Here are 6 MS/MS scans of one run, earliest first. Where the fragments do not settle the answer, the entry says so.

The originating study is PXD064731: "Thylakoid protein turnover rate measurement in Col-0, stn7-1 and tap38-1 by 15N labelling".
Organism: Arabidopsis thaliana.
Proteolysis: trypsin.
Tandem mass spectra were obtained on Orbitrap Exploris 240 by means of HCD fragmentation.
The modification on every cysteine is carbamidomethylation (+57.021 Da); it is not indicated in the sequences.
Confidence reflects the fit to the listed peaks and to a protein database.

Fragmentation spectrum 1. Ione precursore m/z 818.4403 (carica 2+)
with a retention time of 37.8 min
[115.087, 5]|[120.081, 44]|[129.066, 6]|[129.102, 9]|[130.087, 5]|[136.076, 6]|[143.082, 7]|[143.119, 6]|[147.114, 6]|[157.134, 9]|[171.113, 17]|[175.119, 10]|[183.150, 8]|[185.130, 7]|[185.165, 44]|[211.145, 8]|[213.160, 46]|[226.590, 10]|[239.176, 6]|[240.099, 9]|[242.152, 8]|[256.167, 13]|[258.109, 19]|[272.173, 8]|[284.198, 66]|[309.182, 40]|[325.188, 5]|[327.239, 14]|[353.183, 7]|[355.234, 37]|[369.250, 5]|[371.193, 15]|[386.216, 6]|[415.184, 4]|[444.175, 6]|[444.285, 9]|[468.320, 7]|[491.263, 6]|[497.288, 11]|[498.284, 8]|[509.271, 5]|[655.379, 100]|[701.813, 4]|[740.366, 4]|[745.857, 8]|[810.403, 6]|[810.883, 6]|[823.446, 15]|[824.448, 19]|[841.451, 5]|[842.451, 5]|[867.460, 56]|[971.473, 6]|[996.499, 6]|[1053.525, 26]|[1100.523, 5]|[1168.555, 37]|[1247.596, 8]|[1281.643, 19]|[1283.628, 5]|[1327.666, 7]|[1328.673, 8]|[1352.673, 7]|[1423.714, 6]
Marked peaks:
* 147.114 = y1
* 444.285 = y4
* 655.379 = y7
* 867.460 = y9
* 996.499 = y10
* 1053.525 = y11
* 1168.555 = y12
* 1281.643 = y13
* 1352.673 = y14
* 1423.714 = y15
* 213.160 = b2
* 284.198 = b3
* 355.234 = b4
* 468.320 = b5
* 129.102 = y1-H2O
* 130.087 = y1-NH3
* 185.165 = a2
* 327.239 = a4
* 115.087 = internal-AA-CO
* 143.082 = internal-AA
* 143.119 = internal-VA-CO
* 157.134 = internal-AI-CO
* 171.113 = internal-VA
* 185.130 = internal-AI
* 242.152 = internal-VAA
* 256.167 = internal-AAI
* 371.193 = internal-AAID
* 415.184 = internal-IDGQ[+0.9840]
* 509.271 = internal-PGGPTV
Best candidate: LVAAIDGQ[+0.9840]PDPGGPTVK [99%]

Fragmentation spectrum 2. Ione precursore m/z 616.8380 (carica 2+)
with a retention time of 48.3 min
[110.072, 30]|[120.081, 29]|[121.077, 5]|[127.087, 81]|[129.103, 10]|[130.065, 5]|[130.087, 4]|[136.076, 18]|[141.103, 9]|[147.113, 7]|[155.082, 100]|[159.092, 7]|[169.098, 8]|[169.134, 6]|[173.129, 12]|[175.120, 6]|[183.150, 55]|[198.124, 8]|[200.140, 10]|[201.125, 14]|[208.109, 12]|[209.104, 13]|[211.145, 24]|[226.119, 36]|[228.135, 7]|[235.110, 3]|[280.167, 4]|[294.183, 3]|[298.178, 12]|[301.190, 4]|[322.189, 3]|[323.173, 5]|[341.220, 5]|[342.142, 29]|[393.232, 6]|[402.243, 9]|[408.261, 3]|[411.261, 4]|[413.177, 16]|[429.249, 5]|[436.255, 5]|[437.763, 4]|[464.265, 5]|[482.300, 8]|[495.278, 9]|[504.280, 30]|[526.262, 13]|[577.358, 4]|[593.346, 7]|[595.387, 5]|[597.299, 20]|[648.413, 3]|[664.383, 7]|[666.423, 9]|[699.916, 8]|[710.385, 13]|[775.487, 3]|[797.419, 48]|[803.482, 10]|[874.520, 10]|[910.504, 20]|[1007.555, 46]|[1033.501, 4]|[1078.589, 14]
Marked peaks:
* 342.142 = y3
* 413.177 = y4
* 526.262 = y5
* 597.299 = y6
* 710.385 = y7
* 797.419 = y8
* 910.504 = y9
* 1007.555 = y10
* 504.280 = y10 2+
* 1078.589 = y11
* 155.082 = b2
* 226.119 = b3
* 323.173 = b4
* 436.255 = b5
* 495.278 = y10-H2O 2+
* 208.109 = b3-H2O
* 127.087 = a2
* 198.124 = a3
* 408.261 = a5
* 141.103 = internal-PA-CO
* 169.098 = internal-PA
* 173.129 = internal-LS-CO
* 183.150 = internal-PL-CO
* 201.125 = internal-LS
* 209.104 = internal-AH
* 211.145 = internal-PL
* 280.167 = internal-PLS-H2O
* 298.178 = internal-PLS
* 322.189 = internal-LAH
* 411.261 = internal-PLSL
* 482.300 = internal-PLSLA
* 595.387 = internal-PLSLAL
* 110.072 = imm(H)
Best candidate: GPAPLSLALAHAD [99%]

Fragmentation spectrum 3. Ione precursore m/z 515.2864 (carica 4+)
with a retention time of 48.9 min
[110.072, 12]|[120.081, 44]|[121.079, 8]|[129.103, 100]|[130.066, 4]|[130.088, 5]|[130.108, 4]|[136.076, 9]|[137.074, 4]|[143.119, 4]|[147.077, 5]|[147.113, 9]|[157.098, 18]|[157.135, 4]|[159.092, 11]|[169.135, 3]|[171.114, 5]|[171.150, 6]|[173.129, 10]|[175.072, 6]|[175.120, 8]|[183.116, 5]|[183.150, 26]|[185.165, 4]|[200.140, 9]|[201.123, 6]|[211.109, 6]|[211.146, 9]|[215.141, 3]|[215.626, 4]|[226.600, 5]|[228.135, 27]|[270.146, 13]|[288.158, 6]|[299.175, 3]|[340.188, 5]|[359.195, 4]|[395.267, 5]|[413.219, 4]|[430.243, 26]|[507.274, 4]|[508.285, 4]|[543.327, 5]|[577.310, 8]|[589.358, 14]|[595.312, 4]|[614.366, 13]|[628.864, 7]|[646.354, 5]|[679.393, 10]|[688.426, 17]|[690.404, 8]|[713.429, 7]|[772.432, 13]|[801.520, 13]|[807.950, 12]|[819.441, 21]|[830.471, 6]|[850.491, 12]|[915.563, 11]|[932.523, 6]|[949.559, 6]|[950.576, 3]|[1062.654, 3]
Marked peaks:
* 175.120 = y1
* 430.243 = y4
* 215.626 = y4 2+
* 543.327 = y5
* 614.366 = y6
* 713.429 = y7
* 850.491 = y8
* 949.559 = y9
* 1062.654 = y10
* 628.864 = y12 2+
* 679.393 = y13 2+
* 772.432 = y14 2+
* 807.950 = y15 2+
* 157.098 = b2
* 413.219 = y4-NH3
* 299.175 = y6-NH3 2+
* 932.523 = y9-NH3
* 129.103 = a2
* 143.119 = internal-VA-CO
* 147.077 = internal-SS-CO
* 171.114 = internal-VA
* 173.129 = internal-SL-CO
* 175.072 = internal-SS
* 183.150 = internal-IP-CO
* 201.123 = internal-SL
* 211.146 = internal-IP
* 270.146 = internal-SSL-H2O
* 288.158 = internal-SSL
* 359.195 = internal-SSLA
* 110.072 = imm(H)
* 159.092 = imm(W)
Best candidate: GVSSLAWTGHLVHVAIPASR [99%]

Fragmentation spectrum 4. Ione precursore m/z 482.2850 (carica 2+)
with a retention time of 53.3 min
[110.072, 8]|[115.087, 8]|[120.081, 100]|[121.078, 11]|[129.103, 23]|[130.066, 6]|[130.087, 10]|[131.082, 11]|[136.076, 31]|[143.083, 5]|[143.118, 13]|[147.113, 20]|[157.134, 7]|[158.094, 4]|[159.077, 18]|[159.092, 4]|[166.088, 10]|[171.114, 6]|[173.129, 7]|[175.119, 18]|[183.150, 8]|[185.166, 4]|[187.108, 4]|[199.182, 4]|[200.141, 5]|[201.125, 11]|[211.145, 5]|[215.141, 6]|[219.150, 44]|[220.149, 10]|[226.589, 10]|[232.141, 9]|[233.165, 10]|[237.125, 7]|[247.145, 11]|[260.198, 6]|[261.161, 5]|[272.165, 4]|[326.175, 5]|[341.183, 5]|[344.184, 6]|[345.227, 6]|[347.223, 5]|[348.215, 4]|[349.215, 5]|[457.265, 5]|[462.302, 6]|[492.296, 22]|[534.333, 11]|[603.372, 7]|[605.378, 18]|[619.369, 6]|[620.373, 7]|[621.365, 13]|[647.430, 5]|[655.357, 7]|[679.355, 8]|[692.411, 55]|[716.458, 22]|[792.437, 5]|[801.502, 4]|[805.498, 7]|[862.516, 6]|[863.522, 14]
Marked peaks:
* 175.119 = y1
* 232.141 = y2
* 345.227 = y3
* 492.296 = y4
* 605.378 = y5
* 692.411 = y6
* 805.498 = y7
* 862.516 = y8
* 159.077 = b2
* 272.165 = b3
* 158.094 = y1-NH3
* 341.183 = b4-H2O
* 131.082 = a2
* 120.081 = imm(F)
Best candidate: TGLSLFLGR [99%]

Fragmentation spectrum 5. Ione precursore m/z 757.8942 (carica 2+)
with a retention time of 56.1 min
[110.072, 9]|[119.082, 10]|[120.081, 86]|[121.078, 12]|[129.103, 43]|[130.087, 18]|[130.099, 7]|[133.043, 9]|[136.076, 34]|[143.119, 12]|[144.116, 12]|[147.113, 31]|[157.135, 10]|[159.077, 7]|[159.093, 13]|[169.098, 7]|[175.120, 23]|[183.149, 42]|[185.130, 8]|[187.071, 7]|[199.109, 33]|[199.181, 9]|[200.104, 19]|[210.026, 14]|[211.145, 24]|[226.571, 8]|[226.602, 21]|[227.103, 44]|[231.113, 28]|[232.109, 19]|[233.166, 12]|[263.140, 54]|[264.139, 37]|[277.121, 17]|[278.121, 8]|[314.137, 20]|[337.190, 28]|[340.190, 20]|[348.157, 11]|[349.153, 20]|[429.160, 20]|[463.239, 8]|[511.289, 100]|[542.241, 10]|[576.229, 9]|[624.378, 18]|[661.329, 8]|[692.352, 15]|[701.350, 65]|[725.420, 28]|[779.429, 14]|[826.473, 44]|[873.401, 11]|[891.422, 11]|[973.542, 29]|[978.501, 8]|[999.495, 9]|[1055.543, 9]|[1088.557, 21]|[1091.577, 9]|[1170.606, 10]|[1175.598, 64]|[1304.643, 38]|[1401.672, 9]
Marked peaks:
* 147.113 = y1
* 511.289 = y5
* 624.378 = y6
* 725.420 = y7
* 826.473 = y8
* 973.542 = y9
* 1088.557 = y10
* 1175.598 = y11
* 1304.643 = y12
* 1401.672 = y13
* 701.350 = y13 2+
* 211.145 = b2
* 340.190 = b3
* 542.241 = b5
* 891.422 = b8
* 129.103 = y1-H2O
* 130.087 = y1-NH3
* 692.352 = y13-H2O 2+
* 873.401 = b8-H2O
* 183.149 = a2
* 199.109 = internal-PE-CO
* 227.103 = internal-PE
* 314.137 = internal-PES
* 429.160 = internal-PESD
* 576.229 = internal-PESDF
* 120.081 = imm(F)
Best candidate: LPESDFTTLPN[-17.0265]GLK [70%] / something else [30%]

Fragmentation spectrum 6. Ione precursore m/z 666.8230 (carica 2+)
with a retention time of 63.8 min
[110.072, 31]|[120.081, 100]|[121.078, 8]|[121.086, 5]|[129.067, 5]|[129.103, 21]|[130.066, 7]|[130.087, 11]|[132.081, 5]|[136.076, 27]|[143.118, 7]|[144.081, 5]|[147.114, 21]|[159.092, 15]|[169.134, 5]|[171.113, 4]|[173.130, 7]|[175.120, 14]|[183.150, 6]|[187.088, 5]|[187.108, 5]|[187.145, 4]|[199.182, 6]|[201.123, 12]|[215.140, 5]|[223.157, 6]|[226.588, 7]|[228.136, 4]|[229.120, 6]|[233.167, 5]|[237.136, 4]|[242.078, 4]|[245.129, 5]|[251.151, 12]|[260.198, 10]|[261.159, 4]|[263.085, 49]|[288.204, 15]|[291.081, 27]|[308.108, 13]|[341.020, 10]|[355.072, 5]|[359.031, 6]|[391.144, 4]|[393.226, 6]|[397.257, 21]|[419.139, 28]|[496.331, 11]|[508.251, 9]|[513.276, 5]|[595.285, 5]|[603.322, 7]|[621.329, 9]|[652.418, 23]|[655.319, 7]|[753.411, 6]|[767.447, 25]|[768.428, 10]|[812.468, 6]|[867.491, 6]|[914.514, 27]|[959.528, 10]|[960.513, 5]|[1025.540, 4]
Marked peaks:
* 147.114 = y1
* 260.198 = y2
* 397.257 = y3
* 496.331 = y4
* 652.418 = y6
* 767.447 = y7
* 914.514 = y8
* 1025.540 = y9
* 513.276 = y9 2+
* 308.108 = b2
* 419.139 = b3
* 129.103 = y1-H2O
* 130.087 = y1-NH3
* 391.144 = a3
* 223.157 = internal-HI-CO
* 237.136 = internal-VH
* 251.151 = internal-HI
* 393.226 = internal-GVVH
* 110.072 = imm(H)
* 120.081 = imm(F)
* 121.086 = imm(F) isotope
Best candidate: CFQ[-17.0265]FDGVVHIK [75%] / something else [25%]